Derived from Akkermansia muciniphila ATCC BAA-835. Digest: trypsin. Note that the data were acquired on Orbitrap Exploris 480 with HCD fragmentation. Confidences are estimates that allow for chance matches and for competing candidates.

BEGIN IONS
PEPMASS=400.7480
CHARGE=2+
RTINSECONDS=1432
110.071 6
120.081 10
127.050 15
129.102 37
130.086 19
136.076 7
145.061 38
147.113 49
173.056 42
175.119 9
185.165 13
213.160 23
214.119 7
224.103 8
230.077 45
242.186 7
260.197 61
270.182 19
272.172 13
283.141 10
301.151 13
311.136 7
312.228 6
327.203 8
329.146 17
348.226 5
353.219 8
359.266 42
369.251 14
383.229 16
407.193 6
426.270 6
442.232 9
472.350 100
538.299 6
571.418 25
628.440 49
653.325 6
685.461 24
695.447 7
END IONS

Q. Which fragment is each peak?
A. y4 at 472.350; y2 at 260.197; y1 at 147.113; y6 at 628.440; b3 at 230.077; y3 at 359.266; b2 at 173.056; a2 at 145.061; y1-H2O at 129.102; y5 at 571.418; y7 at 685.461; int(VL) at 213.160; int(GVL) at 270.182; y1-NH3 at 130.086; b4 at 329.146; int(GVLV) at 369.251; a4 at 301.151; int(VL-CO) at 185.165; b5 at 442.232; int(GGVL) at 327.203; y2-H2O at 242.186; b4-H2O at 311.136; int(GGV) at 214.119; int(VLV) at 312.228

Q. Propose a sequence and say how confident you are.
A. DGGVLVLK [99%]